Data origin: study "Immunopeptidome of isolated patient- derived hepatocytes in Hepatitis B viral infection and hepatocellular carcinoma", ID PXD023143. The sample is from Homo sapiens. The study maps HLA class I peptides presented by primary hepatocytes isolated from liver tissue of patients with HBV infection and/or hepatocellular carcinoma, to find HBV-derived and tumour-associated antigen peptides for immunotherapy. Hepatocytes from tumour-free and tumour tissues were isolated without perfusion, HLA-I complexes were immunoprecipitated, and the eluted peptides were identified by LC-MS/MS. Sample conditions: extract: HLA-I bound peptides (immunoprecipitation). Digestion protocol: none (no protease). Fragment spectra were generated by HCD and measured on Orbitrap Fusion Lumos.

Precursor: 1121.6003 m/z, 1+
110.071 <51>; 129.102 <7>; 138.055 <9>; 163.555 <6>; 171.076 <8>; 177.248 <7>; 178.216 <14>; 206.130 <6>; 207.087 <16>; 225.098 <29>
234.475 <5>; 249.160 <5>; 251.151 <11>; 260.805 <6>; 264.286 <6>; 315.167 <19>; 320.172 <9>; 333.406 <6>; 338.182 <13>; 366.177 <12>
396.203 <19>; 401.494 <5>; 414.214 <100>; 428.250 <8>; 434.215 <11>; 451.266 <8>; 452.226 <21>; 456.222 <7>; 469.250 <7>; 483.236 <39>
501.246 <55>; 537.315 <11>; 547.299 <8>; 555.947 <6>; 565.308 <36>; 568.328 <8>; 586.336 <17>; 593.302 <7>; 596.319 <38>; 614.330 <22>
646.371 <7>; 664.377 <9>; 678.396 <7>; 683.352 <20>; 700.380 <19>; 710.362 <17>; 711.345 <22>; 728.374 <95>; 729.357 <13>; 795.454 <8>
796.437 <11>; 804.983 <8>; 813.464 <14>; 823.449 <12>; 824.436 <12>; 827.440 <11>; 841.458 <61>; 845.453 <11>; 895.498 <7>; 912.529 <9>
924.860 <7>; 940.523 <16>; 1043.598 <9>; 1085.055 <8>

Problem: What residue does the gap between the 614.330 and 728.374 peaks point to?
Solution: It works out to 114.044, which fits asparagine (N) (residue mass 114.043).

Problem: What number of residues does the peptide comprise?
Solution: It has 9 residues.

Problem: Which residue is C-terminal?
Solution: Y, tyrosine.

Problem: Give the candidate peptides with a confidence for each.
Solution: YLHSLNIVY (0.99)

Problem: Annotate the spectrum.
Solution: immonium H = 110.07 | internal-HS-H2O = 207.09 | internal-HS = 225.10 | a2 = 249.16 | internal-LH = 251.15 | internal-SLN = 315.17 | internal-LHS-H2O = 320.17 | internal-LHS = 338.18 | b3 = 414.21 | internal-SLNI = 428.25 | internal-LHSL = 451.27 | internal-HSLN = 452.23 | b4-H2O = 483.24 | b4 = 501.25 | a5 = 586.34 | b5-H2O = 596.32 | b5 = 614.33 | a6 = 700.38 | b6-H2O = 710.36 | b6-NH3 = 711.35 | b6 = 728.37 | a7 = 813.46 | b7-H2O = 823.45 | b7-NH3 = 824.44 | y7-H2O = 827.44 | b7 = 841.46 | y7 = 845.45 | a8 = 912.53 | b8 = 940.52